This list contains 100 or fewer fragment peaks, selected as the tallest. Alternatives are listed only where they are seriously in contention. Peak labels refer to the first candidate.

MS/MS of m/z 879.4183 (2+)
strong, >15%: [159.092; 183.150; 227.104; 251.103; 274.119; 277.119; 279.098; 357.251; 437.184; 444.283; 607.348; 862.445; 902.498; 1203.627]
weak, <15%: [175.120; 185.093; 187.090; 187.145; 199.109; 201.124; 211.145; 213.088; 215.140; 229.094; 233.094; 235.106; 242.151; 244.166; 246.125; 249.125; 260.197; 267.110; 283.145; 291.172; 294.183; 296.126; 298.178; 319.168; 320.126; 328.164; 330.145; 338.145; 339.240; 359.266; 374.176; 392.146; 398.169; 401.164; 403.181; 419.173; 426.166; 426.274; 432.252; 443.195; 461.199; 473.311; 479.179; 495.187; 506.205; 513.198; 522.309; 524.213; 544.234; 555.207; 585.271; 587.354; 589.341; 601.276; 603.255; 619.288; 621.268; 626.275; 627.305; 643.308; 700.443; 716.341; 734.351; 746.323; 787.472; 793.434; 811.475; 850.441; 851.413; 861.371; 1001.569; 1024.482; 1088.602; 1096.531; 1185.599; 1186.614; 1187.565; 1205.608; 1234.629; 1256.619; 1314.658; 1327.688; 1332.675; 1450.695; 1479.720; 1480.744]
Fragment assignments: 251.10 = a2, 260.20 = y2, 279.10 = b2, 328.16 = NNV internal, 359.27 = y3, 392.15 = FED internal, 398.17 = a3, 426.17 = b3, 473.31 = y4, 479.18 = FEDS internal, 555.21 = b4, 587.35 = y5, 700.44 = y6, 787.47 = y7, 902.50 = y8, 1001.57 = y9, 1088.60 = y10, 1186.61 = y11-NH3, 1203.63 = y11, 1314.66 = y12-H2O, 1332.68 = y12
Peptide: DYFEDSVDSLNNVIK
Estimated probability: 0.99
PTMs: none
Theoretical neutral mass: 1756.8156 Da
Bonds covered: 12 of 14

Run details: The material is from Bombyx mori. The sample: material: whole animal; time: pupa, day 3 post-pupation; stage: pupa. The peptides come from proteins digested with trypsin. Peptides were fragmented with HCD and the spectra were recorded on Orbitrap Exploris 480.